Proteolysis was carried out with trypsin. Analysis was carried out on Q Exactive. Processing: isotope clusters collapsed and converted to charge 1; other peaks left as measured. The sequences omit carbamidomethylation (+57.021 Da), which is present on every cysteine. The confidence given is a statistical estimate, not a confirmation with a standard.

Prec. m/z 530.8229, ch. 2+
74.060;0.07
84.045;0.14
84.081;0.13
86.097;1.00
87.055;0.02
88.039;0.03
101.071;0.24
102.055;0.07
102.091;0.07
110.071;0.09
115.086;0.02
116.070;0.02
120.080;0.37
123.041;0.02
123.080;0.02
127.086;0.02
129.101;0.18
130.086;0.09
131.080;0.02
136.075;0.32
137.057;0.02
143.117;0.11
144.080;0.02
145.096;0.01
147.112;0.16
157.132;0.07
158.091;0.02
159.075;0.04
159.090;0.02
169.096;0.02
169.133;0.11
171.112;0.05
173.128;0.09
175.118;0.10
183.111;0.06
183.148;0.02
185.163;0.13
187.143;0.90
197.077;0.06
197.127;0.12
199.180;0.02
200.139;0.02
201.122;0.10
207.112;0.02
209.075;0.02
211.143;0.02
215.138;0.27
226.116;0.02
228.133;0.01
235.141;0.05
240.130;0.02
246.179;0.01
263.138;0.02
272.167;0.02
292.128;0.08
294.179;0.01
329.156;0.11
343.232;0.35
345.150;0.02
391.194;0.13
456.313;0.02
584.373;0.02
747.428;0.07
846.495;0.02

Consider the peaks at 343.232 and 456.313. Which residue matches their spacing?
Difference 113.081, in line with leucine or isoleucine (L/I) (residue mass 113.084).

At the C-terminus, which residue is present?
Lysine, i.e. K.

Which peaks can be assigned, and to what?
147.112 y1, 246.179 y2, 343.232 y3, 456.313 y4, 584.373 y5, 747.428 y6, 846.495 y7, 215.138 b2, 129.101 y1-H2O, 130.086 y1-NH3, 197.127 b2-H2O, 74.060 a1, 187.143 a2, 183.148 int. IP-CO, 211.143 int. IP, 235.141 int. VY-CO, 263.138 int. VY, 292.128 int. YQ, 391.194 int. VYQ, 84.045 Q-NH3 immonium, 84.081 K-NH3 immonium, 86.097 L/I immonium, 101.071 Q immonium, 136.075 Y immonium

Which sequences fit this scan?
{"TLVYQIPVK": "99%"}